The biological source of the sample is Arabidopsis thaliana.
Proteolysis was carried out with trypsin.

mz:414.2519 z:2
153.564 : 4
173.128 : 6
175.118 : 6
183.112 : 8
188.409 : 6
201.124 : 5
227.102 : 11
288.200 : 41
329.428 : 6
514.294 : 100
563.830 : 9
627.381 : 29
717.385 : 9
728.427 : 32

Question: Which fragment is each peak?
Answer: 175.118 -> y1+ +R | 288.200 -> y2+ +I | 514.294 -> y4+ +PE | 627.381 -> y5+ +I | 728.427 -> y6+ +T | 201.124 -> b2+ +VT | 183.112 -> b2-H2O+ | 173.128 -> a2+ | 227.102 -> int PE

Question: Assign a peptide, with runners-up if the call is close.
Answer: VTIPEIR - 99%

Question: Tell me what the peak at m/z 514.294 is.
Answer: m/z 514.294, ion y4+, the last 4 residues (PEIR), charge 1+.

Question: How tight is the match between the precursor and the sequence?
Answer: theoretical_mz=414.2529; error=-2.4 ppm.